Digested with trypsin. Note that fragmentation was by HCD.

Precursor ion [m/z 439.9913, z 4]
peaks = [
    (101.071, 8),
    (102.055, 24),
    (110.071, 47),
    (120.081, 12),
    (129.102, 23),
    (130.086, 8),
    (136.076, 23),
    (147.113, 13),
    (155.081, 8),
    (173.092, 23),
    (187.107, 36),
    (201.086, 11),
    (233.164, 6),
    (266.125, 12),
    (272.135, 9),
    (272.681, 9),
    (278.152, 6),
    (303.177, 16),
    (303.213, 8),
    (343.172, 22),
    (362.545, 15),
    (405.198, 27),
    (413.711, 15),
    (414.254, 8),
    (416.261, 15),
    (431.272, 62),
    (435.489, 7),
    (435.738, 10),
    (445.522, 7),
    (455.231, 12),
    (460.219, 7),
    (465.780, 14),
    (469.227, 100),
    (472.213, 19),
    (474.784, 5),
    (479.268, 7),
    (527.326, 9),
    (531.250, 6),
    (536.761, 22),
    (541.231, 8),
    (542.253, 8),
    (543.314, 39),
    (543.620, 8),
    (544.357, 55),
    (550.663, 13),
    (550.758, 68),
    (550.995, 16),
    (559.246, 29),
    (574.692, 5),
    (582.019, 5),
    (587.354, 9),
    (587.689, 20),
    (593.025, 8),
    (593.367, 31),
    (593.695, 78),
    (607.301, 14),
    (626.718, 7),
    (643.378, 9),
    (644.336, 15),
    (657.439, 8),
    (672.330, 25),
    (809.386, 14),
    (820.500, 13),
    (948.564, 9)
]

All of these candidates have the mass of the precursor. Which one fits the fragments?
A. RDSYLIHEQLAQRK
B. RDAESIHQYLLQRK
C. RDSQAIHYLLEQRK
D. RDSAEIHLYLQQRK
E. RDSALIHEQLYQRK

Answer: B
Count of matched b and y ions: 4 for A, 21 for B, 4 for C, 12 for D and 4 for E.

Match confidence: 0.99
Fragment assignments: Q immonium 101.07 | E immonium 102.06 | H immonium 110.07 | y1-H2O 129.10 | y1-NH3 130.09 | Y immonium 136.08 | y1 147.11 | int AE-CO 173.09 | int AE 201.09 | int HQ 266.13 | b2 272.14 | y4²⁺ 272.68 | y2 303.21 | b3 343.17 | y8³⁺ 362.55 | b7²⁺ 405.20 | y3 431.27 | p-H2O⁴⁺ 435.49 | p-NH3⁴⁺ 435.74 | b8-H2O²⁺ 460.22 | b8²⁺ 469.23 | b4 472.21 | y7²⁺ 474.78 | y4-NH3 527.33 | a5 531.25 | b5-H2O 541.23 | y8²⁺ 543.31 | y4 544.36 | b9²⁺ 550.76 | b5 559.25 | b10²⁺ 607.30 | a6 644.34 | y5 657.44 | b6 672.33 | b7 809.39 | y6 820.50 | y7 948.56